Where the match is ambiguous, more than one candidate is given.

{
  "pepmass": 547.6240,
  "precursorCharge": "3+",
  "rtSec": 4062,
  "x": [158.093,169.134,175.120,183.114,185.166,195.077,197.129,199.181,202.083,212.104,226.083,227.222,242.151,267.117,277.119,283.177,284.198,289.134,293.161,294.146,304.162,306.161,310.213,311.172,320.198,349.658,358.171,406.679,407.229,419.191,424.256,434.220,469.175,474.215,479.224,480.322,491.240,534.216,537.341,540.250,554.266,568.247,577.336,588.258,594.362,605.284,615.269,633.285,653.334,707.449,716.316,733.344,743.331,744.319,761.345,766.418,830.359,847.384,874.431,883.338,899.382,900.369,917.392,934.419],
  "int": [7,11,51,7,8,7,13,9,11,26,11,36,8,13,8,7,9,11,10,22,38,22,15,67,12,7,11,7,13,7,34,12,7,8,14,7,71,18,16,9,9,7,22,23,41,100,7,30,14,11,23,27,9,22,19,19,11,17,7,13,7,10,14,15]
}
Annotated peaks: {"y1": 175.120, "y2": 306.161, "y3": 434.220, "y4": 491.240, "y5": 605.284, "y6": 733.344, "y7": 847.384, "y8": 934.419, "b2": 212.104, "b3": 311.172, "b4": 424.256, "b5": 537.341, "b6": 594.362, "b7": 707.449, "y1-NH3": 158.093, "y2-NH3": 289.134, "y4-NH3": 474.215, "y5-NH3": 588.258, "y6-NH3": 716.316, "y7-NH3": 830.359, "y8-NH3": 917.392, "b2-NH3": 195.077, "b3-H2O": 293.161, "b3-NH3": 294.146, "b4-NH3": 407.229, "b6-NH3": 577.336, "a3": 283.177, "PV-CO internal": 169.134, "PV internal": 197.129, "SN internal": 202.083, "ILG internal": 284.198, "PVI internal": 310.213, "PVILG internal": 480.322}
Call: NPVILGLSNQNGQMR (confidence 99%)
PTMs: none | Formula: C68H117N23O22S | Theoretical neutral mass: 1639.8464 Da | Error: +2.3 ppm | Bond coverage: 13 of 14 | From protein: Probable ATP-dependent RNA helicase DDX6 (ddx6, A0AC58HUN9) | Residues: 8-22 | Species: Danio rerio | Neutral mass: 1639.850 Da | Termini: one end was not made by the enzyme | Order taken from the database: N1-P2

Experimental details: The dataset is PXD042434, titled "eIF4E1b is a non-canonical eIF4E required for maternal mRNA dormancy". Organism of origin: Danio rerio. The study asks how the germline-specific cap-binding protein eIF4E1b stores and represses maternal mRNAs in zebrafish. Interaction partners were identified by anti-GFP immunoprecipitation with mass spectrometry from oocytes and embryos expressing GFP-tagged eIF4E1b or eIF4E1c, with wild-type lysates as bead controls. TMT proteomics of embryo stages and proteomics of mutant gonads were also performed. The digest was prepared with trypsin. Fragmentation technique: HCD.